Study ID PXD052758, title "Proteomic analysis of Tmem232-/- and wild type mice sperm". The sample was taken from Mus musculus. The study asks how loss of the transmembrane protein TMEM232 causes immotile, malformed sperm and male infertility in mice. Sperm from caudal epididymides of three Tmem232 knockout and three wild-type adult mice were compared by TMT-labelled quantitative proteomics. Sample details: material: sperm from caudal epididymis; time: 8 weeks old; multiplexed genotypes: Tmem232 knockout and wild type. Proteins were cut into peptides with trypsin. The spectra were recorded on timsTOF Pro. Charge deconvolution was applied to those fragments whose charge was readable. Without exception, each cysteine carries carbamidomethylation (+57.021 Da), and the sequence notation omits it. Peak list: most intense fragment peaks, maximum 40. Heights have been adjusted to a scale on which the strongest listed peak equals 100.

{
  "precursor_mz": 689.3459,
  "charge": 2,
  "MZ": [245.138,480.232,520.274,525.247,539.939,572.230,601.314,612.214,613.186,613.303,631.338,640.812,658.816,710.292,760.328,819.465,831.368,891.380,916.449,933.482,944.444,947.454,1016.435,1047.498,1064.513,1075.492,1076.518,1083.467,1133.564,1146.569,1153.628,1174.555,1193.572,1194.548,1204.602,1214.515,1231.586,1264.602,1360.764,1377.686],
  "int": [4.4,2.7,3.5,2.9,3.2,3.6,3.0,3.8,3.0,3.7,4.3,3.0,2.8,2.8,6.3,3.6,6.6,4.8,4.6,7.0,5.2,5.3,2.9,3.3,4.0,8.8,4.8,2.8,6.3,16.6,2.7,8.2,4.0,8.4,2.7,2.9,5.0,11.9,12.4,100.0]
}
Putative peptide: LAEMDRDLMVGK, confident
Modifications: none
Elemental formula: C57H100N16O19S2
Calculated mass: 1376.6792 Da
Precursor error: -1.4 ppm
Cleavages seen: 9 of 11
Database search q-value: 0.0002
Source protein: Protein LZIC (Lzic, Q8K3C3)
Residues: 110-121
Species: Mus musculus
Measured neutral mass: 1376.677 Da
Fragment ions: 933.482 -> y8, 1064.513 -> y9, 1193.572 -> y10, 1264.602 -> y11, 831.368 -> b7, 944.444 -> b8, 1075.492 -> b9, 1174.555 -> b10, 1231.586 -> b11, 916.449 -> y8-NH3, 1047.498 -> y9-NH3, 1146.569 -> a10, 1377.686 -> p